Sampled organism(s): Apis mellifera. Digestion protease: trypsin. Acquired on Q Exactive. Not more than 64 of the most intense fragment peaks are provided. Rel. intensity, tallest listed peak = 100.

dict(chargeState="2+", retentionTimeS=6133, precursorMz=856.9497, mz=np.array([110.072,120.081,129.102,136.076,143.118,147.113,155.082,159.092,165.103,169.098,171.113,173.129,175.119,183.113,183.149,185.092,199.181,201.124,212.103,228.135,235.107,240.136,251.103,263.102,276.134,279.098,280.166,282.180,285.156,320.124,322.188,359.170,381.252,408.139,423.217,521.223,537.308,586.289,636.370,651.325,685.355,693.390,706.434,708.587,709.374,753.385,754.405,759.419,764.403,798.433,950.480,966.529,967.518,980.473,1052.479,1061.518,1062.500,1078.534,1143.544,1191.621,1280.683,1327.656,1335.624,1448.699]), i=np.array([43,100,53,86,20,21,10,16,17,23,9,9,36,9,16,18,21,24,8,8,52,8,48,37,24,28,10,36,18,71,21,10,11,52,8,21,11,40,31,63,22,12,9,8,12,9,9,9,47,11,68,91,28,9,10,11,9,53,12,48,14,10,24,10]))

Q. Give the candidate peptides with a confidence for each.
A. DFGINSLPAIVYFEK
Match confidence: very high, 99%

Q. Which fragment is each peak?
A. 120.081 -> imm(F); 966.529 -> y8; 136.076 -> imm(Y); 320.124 -> b3; 129.102 -> y1-H2O; 235.107 -> a2; 586.289 -> y4; 263.102 -> b2; 282.180 -> int(LPA); 685.355 -> y5; 147.113 -> y1; 285.156 -> int(GIN); 1280.683 -> y11; 798.433 -> y6; 381.252 -> int(PAIV); 423.217 -> y3

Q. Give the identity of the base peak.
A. m/z 120.081 represents imm(F), namely the immonium ion of phenylalanine.

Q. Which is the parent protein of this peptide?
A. Uncharacterized protein LOC413936 isoform X1 (LOC413936, A0A7M7L6D3), residues 372 to 386.

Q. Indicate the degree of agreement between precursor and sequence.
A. The mass error is +1.6 ppm, as the calculated m/z is 856.9483.

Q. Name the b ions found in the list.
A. b2 and b3.